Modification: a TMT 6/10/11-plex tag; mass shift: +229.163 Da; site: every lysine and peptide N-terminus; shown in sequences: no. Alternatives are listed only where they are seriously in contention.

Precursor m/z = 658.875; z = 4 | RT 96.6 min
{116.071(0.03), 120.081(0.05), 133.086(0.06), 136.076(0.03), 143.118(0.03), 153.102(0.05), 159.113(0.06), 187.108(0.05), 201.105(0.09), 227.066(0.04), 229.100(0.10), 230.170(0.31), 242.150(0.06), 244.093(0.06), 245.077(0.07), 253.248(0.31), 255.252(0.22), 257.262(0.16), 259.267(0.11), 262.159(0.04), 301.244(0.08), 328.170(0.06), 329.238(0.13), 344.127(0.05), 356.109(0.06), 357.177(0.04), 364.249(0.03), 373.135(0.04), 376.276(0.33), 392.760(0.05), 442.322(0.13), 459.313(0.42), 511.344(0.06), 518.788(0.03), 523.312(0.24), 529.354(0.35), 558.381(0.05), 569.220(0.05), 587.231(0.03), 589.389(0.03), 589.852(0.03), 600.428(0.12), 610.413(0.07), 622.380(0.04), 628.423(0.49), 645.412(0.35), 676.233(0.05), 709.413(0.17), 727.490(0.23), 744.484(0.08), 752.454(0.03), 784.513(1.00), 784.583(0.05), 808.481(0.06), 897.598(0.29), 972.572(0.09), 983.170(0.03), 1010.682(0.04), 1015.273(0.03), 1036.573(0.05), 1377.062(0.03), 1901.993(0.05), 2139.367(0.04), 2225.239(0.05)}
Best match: VLSVVGLLQDEVDPMVSVM(ox)K
ID confidence: 99%
PTMs: oxidation on M19; Elemental formula: C111[13C]8H204N24[15N]2O35S2; Calculated monoisotopic mass: 2631.4633 Da; Intensity explained: 78%; Residues whose order the peaks leave open: Q9-D13, P14-M15
Peak assignments:
SV-28 internal	159.11
SV internal	187.11
PM-28 internal	201.11
DE-18 internal	227.07
PM internal	229.10
tag ion	230.17
LQ internal	242.15
QD internal	244.09
DE internal	245.08
y(2)^2	262.16
a(1)	301.24
PMV internal	328.17
b(1)	329.24
DPM internal	344.13
LQD internal	357.18
QDE internal	373.14
y(1)	376.28
b(2)	442.32
y(2)-64	459.31
b(3)-18	511.34
y(7)^2	518.79
y(2)	523.31
b(3)	529.35
y(3)-64	558.38
a(4)	600.43
b(4)-18	610.41
y(3)	622.38
b(4)	628.42
y(4)-64	645.41
y(4)	709.41
b(5)	727.49
y(5)-64	744.48
b(6)	784.51
y(5)	808.48
b(7)	897.60
y(7)-64	972.57
b(8)	1010.68
y(7)	1036.57

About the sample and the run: The origin of the sample is Lathyrus oleraceus subsp. oleraceus. Recorded for this sample: material: seed protein isolate. The peptides result from digestion with trypsin. Measurements were performed with Q Exactive as the instrument.